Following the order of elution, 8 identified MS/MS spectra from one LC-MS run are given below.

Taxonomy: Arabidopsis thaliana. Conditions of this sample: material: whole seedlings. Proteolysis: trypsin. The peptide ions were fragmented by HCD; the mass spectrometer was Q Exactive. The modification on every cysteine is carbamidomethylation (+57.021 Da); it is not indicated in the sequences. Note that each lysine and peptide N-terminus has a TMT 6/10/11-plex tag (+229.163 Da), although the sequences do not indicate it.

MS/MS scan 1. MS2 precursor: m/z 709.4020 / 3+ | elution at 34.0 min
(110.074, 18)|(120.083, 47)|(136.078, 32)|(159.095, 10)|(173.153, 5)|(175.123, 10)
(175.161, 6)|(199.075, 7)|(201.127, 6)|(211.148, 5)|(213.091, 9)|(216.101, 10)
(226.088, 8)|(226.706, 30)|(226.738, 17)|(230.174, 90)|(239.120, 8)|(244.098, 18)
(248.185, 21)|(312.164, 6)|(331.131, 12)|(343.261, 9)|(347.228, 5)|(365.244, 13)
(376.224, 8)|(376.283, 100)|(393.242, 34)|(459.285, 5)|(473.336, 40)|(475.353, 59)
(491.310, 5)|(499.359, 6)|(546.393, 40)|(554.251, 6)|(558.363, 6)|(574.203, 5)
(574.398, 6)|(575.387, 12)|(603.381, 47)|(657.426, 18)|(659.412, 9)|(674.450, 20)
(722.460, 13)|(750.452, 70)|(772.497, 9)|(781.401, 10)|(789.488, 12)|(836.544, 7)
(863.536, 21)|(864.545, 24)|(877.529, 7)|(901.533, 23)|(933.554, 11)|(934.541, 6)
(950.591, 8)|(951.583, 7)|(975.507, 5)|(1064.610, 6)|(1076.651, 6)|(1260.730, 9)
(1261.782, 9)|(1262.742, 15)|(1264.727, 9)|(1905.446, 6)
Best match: YPLFISQDGSDQAVK
Confidence: 99%
Competing matches: none found
Calculated monoisotopic mass: 2125.1461 Da
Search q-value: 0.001
Neutral mass: 2125.184 Da
Residues whose order the peaks leave open: P2-L3, S6-S10
Annotated peaks: 120.083 (imm(F)) | 136.078 (imm(Y)) | 201.127 (internal IS) | 211.148 (internal PL) | 216.101 (internal SQ) | 230.174 (intact tag) | 244.098 (internal QD) | 331.131 (internal SQD) | 365.244 (a(1)) | 376.283 (y(1)) | 393.242 (b(1)) | 475.353 (y(2)) | 546.393 (y(3)) | 575.387 (a(3)) | 603.381 (b(3)) | 657.426 (y(4)-NH3) | 674.450 (y(4)) | 722.460 (a(4)) | 750.452 (b(4)) | 789.488 (y(5)) | 863.536 (b(5))

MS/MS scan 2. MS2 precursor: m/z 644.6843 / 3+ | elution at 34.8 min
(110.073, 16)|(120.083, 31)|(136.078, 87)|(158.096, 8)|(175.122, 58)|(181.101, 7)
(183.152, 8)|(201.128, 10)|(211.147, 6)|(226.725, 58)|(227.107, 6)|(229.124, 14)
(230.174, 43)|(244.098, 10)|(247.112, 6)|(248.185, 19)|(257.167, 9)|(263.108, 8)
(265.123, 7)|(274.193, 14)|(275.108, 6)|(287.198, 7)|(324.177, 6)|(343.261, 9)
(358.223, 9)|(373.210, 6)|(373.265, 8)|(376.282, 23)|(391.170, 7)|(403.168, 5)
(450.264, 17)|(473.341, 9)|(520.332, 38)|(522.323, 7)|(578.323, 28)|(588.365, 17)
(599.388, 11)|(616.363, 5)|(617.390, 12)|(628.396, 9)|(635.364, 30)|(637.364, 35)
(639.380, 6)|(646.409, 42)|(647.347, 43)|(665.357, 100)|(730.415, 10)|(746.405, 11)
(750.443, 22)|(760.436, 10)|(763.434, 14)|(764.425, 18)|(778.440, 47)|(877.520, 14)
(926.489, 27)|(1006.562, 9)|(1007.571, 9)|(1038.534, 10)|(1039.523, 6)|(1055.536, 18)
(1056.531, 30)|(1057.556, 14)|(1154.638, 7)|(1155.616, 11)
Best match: GYAGSIVEYQDFVVR
Confidence: 99%
Competing matches: none found
Calculated monoisotopic mass: 1930.9992 Da
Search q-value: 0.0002
Taxon: Arabidopsis thaliana
Neutral mass: 1931.031 Da
Residues whose order the peaks leave open: A3-G4
Annotated peaks: 120.083 (imm(F)) | 136.078 (imm(Y)) | 158.096 (y(1)-NH3) | 175.122 (y(1)) | 201.128 (internal SI) | 229.124 (internal VE) | 230.174 (intact tag) | 244.098 (internal QD) | 257.167 (y(2)-NH3) | 263.108 (internal DF) | 274.193 (y(2)) | 287.198 (b(1)) | 373.210 (y(6)-H2O++) | 373.265 (y(3)) | 391.170 (internal QDF) | 450.264 (b(2)) | 520.332 (y(4)) | 578.323 (b(4)) | 635.364 (y(5)) | 637.364 (a(5)) | 647.347 (b(5)-H2O) | 665.357 (b(5)) | 746.405 (y(6)-NH3) | 750.443 (a(6)) | 760.436 (b(6)-H2O) | 763.434 (y(6)) | 778.440 (b(6)) | 877.520 (b(7)) | 926.489 (y(7)) | 1006.562 (b(8)) | 1007.571 (b(8) isotope) | 1055.536 (y(8))

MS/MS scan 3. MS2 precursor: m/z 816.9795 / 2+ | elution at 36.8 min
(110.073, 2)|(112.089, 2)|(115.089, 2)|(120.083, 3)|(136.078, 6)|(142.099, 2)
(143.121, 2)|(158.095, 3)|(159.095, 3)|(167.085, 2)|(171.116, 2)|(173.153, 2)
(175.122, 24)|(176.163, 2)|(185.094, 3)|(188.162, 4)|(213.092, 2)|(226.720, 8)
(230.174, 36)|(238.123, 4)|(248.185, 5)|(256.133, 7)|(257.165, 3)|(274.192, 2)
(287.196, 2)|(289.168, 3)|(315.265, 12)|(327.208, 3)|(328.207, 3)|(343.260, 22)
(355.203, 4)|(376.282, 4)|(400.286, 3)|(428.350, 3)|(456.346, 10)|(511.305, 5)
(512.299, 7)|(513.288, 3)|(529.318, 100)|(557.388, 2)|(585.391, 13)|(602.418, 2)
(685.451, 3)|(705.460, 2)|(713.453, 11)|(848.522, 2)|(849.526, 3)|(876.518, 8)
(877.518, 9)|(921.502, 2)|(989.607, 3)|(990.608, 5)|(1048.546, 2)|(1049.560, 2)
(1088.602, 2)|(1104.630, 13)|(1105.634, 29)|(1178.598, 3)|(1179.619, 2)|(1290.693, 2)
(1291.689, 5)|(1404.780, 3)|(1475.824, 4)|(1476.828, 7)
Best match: LLEQYLDPSAVR
Confidence: 99%
Competing matches: none found
Calculated monoisotopic mass: 1631.9086 Da
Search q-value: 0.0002
Neutral mass: 1631.944 Da
Residues whose order the peaks leave open: P8-A10
Annotated peaks: 112.089 (imm(R-NH3)) | 136.078 (imm(Y)) | 143.121 (internal AV-CO) | 158.095 (y(1)-NH3) | 167.085 (internal PS-H2O) | 171.116 (internal AV) | 175.122 (y(1)) | 185.094 (internal PS) | 213.092 (internal DP) | 230.174 (intact tag) | 238.123 (internal PSA-H2O) | 256.133 (internal PSA) | 257.165 (y(2)-NH3) | 274.192 (y(2)) | 315.265 (a(1)) | 328.207 (y(3)-NH3) | 343.260 (b(1)) | 355.203 (internal PSAV) | 428.350 (a(2)) | 456.346 (b(2)) | 511.305 (y(5)-H2O) | 529.318 (y(5)) | 585.391 (b(3)) | 685.451 (a(4)) | 713.453 (b(4)) | 848.522 (a(5)) | 876.518 (b(5)) | 989.607 (b(6)) | 1104.630 (b(7)) | 1290.693 (y(11))

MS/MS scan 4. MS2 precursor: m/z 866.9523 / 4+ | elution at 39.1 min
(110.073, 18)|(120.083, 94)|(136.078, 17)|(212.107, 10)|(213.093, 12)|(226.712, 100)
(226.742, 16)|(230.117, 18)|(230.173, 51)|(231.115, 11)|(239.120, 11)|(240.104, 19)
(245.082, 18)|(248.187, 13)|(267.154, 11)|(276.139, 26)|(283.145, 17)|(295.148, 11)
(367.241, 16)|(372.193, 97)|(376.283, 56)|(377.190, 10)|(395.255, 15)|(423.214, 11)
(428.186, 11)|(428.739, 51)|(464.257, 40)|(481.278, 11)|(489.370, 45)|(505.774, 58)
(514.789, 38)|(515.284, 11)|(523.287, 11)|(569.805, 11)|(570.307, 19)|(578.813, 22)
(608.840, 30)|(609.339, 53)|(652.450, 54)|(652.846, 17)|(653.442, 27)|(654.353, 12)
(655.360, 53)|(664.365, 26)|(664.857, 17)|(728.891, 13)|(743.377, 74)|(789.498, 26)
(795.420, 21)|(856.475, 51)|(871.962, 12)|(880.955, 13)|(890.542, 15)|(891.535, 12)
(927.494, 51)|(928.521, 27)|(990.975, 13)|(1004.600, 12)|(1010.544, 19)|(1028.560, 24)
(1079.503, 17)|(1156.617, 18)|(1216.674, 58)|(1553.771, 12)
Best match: HNFDLATQFFQQAVDEQPDNTHYLK
Confidence: 99%
Competing matches: none found
Calculated monoisotopic mass: 3463.7203 Da
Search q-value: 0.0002
Neutral mass: 3463.780 Da
Residues whose order the peaks leave open: F3-D4, F9-Q17, P18-D19
Annotated peaks: 110.073 (imm(H)) | 120.083 (imm(F)) | 136.078 (imm(Y)) | 212.107 (internal TQ-H2O) | 213.093 (internal PD) | 230.117 (internal TQ) | 230.173 (intact tag) | 239.120 (internal TH) | 245.082 (internal DE) | 267.154 (internal FF-CO) | 276.139 (internal QF) | 295.148 (internal FF) | 367.241 (b(1)) | 372.193 (b(4)++) | 376.283 (y(1)) | 377.190 (internal TQF) | 395.255 (y(4)++) | 423.214 (internal QFF) | 428.186 (internal PDNT) | 428.739 (b(5)++) | 464.257 (b(6)++) | 481.278 (b(2)) | 489.370 (y(2)) | 505.774 (b(7)-H2O++) | 514.789 (b(7)++) | 515.284 (b(7)++ isotope) | 569.805 (b(8)-H2O++) | 570.307 (b(8)-NH3++) | 578.813 (b(8)++) | 608.840 (y(8)++) | 652.450 (y(3)) | 653.442 (y(3) isotope) | 664.365 (y(9)-NH3++) | 664.857 (y(9)-NH3++ isotope) | 728.891 (y(10)-NH3++) | 743.377 (b(4)) | 789.498 (y(4)) | 856.475 (b(5)) | 880.955 (b(13)-NH3++) | 890.542 (y(5)) | 891.535 (y(5) isotope) | 927.494 (b(6)) | 1004.600 (y(6)) | 1010.544 (b(7)-H2O) | 1028.560 (b(7)) | 1156.617 (b(8)) | 1216.674 (y(8))

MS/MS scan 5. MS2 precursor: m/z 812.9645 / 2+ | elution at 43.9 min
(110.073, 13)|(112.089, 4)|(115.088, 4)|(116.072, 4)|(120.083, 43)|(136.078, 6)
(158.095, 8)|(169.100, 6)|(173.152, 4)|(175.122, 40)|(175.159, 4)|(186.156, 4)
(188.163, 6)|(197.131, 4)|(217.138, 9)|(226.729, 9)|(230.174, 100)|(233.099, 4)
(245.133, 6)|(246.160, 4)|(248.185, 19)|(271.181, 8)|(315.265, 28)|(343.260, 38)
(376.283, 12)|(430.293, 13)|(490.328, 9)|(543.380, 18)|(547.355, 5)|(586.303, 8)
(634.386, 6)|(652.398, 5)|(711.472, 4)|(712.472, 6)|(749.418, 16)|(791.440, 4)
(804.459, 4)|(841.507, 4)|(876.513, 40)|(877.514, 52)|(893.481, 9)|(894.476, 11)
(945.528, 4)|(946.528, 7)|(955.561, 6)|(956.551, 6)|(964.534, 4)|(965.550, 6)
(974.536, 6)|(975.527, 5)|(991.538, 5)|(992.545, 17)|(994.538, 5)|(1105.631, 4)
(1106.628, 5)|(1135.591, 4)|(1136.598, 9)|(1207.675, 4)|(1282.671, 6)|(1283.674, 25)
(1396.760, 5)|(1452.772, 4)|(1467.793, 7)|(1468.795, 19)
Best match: IFGSDGSVITMLR
Confidence: 99%
Competing matches: none found
Calculated monoisotopic mass: 1623.8857 Da
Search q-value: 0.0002
Neutral mass: 1623.914 Da
Residues whose order the peaks leave open: G6-S7, T10-L12
Annotated peaks: 112.089 (imm(R-NH3)) | 120.083 (imm(F)) | 158.095 (y(1)-NH3) | 175.122 (y(1)) | 230.174 (intact tag) | 271.181 (y(2)-NH3) | 315.265 (a(1)) | 343.260 (b(1)) | 490.328 (b(2)) | 547.355 (b(3)) | 634.386 (b(4)) | 749.418 (b(5)) | 804.459 (prec-NH3++) | 876.513 (y(8)) | 893.481 (b(7)) | 964.534 (a(8)) | 974.536 (b(8)-H2O) | 975.527 (b(8)-H2O isotope) | 991.538 (y(9)) | 992.545 (b(8)) | 1105.631 (b(9)) | 1106.628 (b(9) isotope) | 1135.591 (y(11)) | 1282.671 (y(12))

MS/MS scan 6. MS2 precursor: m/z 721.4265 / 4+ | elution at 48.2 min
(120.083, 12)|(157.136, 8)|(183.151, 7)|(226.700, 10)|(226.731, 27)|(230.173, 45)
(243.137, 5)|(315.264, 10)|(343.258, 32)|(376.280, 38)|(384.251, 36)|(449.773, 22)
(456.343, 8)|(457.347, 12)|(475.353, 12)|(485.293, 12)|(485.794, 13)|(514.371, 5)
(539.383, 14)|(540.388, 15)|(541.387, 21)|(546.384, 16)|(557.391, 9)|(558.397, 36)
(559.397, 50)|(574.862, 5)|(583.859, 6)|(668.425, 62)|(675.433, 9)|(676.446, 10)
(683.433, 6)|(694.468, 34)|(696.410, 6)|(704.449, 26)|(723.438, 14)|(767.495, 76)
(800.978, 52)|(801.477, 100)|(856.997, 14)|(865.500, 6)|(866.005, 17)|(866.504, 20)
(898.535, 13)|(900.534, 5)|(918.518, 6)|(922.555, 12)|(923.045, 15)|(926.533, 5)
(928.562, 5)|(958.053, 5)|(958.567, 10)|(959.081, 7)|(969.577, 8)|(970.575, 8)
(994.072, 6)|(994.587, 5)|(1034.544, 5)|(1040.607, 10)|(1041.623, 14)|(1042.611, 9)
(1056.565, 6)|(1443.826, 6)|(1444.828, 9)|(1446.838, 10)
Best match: IPVEVMAALEPIKDNEEAVK
Confidence: 99%
Competing matches: none found
Calculated monoisotopic mass: 2881.6443 Da
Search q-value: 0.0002
Neutral mass: 2881.677 Da
Residues whose order the peaks leave open: P2-V3, P11-D14, N15-E16
Annotated peaks: 230.173 (intact tag) | 315.264 (a(1)) | 343.258 (b(1)) | 376.280 (y(1)) | 475.353 (y(2)) | 539.383 (b(3)) | 546.384 (y(3)) | 668.425 (b(4)) | 675.433 (y(4)) | 683.433 (internal PIKD) | 767.495 (b(5)) | 800.978 (y(10)++) | 801.477 (y(10)++ isotope) | 865.500 (y(11)++) | 898.535 (b(6)) | 918.518 (y(6)) | 926.533 (internal PIKDNE) | 969.577 (b(7)) | 970.575 (b(7) isotope) | 1040.607 (b(8))

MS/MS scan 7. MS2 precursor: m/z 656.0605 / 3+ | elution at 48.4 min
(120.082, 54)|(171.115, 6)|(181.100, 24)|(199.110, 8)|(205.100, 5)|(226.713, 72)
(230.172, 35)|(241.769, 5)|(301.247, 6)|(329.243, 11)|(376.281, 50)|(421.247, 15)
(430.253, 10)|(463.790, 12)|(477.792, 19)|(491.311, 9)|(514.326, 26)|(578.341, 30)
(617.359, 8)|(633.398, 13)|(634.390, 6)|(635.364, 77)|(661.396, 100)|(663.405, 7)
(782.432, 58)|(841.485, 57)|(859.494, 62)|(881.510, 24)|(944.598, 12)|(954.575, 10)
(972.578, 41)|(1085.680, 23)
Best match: VQGFPTILVFGSDK
Confidence: 99%
Competing matches: none found
Calculated monoisotopic mass: 1965.1341 Da
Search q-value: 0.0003
Neutral mass: 1965.160 Da
Residues whose order the peaks leave open: Q2-G3, P5-T6
Annotated peaks: 120.082 (imm(F)) | 171.115 (internal PT-CO) | 181.100 (internal PT-H2O) | 199.110 (internal PT) | 205.100 (internal GF) | 230.172 (intact tag) | 301.247 (a(1)) | 329.243 (b(1)) | 376.281 (y(1)) | 491.311 (y(2)) | 514.326 (b(3)) | 578.341 (y(3)) | 617.359 (y(4)-H2O) | 633.398 (a(4)) | 634.390 (a(4) isotope) | 635.364 (y(4)) | 661.396 (b(4)) | 782.432 (y(5)) | 841.485 (b(6)-H2O) | 859.494 (b(6)) | 881.510 (y(6)) | 944.598 (a(7)) | 954.575 (b(7)-H2O) | 972.578 (b(7)) | 1085.680 (b(8))

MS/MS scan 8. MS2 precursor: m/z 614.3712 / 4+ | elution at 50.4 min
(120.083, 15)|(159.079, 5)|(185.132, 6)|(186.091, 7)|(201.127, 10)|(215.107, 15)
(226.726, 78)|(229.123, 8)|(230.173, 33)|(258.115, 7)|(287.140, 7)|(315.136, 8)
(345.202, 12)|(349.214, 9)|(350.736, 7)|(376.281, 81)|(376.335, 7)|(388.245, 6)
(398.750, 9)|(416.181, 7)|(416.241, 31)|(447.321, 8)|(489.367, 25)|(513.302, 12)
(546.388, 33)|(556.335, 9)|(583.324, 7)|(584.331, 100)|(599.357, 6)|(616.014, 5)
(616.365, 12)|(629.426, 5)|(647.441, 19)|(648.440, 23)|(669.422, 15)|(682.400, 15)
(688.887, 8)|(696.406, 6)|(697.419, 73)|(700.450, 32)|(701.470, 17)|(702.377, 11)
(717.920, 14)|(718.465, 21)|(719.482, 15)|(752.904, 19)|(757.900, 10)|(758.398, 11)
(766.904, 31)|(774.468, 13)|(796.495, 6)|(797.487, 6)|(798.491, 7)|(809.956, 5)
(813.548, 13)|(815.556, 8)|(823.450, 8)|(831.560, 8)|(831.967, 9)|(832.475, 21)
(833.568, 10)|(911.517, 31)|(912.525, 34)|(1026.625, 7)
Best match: DAPALVDLATGQEILATGIK
Confidence: 99%
Competing matches: none found
Calculated monoisotopic mass: 2453.4147 Da
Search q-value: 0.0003
Neutral mass: 2453.456 Da
Residues whose order the peaks leave open: P3-A4, L8-I14, L15-A16
Annotated peaks: 159.079 (internal TG) | 185.132 (internal AL) | 186.091 (internal GQ) | 201.127 (internal DL-CO) | 215.107 (internal VD) | 229.123 (internal DL) | 230.173 (intact tag) | 258.115 (internal QE) | 287.140 (internal TGQ) | 315.136 (internal GQE) | 345.202 (b(1)) | 350.736 (y(5)-H2O++) | 376.281 (y(1)) | 388.245 (a(2)) | 416.181 (internal TGQE) | 416.241 (b(2)) | 489.367 (y(2)) | 546.388 (y(3)) | 556.335 (a(4)) | 584.331 (b(4)) | 629.426 (y(4)-H2O) | 647.441 (y(4)) | 669.422 (a(5)) | 697.419 (b(5)) | 796.495 (b(6)) | 797.487 (b(6) isotope) | 813.548 (y(6)-H2O) | 831.560 (y(6)) | 911.517 (b(7)) | 912.525 (b(7) isotope)